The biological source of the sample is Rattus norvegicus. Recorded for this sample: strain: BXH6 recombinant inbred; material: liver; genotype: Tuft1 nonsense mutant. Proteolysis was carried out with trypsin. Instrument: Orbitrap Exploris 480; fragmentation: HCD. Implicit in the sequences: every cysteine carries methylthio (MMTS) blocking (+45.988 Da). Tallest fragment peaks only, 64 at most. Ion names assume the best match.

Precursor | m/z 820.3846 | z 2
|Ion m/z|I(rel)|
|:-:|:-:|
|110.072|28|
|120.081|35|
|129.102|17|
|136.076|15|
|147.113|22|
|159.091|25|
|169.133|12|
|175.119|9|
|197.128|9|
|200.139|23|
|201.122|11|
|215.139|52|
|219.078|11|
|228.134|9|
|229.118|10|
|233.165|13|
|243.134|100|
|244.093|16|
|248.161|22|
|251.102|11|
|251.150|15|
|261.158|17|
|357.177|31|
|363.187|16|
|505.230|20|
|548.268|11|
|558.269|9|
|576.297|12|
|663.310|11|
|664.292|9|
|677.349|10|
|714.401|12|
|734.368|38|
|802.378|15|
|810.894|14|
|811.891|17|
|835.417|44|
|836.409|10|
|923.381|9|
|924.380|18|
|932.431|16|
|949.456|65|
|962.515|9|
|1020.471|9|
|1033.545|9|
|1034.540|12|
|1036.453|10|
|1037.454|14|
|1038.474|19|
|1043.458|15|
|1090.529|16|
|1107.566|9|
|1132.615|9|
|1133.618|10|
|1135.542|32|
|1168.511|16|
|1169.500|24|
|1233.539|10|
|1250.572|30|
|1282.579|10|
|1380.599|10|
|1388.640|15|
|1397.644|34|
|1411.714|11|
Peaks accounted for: [(147.113, "y1 +K"), (248.161, "y2 +T"), (363.187, "y3 +D"), (576.297, "y5 +NV"), (677.349, "y6 +T"), (734.368, "y7 +G"), (835.417, "y8 +T"), (949.456, "y9 +N"), (1135.542, "y10 +W"), (1250.572, "y11 +D"), (1397.644, "y12 +F"), (243.134, "b2 +IE"), (505.230, "b4 +FD"), (129.102, "y1-H2O"), (932.431, "y9-NH3"), (1233.539, "y11-NH3"), (1380.599, "y12-NH3"), (215.139, "a2"), (120.081, "imm F"), (159.091, "imm W")]
Assignment: IEFDWNTGTNVDTK
Assignment confidence: 0.99
Modified residues: none
Molecular formula: C72H106N18O26
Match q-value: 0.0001
Source protein: Apolipoprotein B-100 (Apob, Q7TMA5)
Species: Rattus norvegicus
Measured neutral mass: 1638.755 Da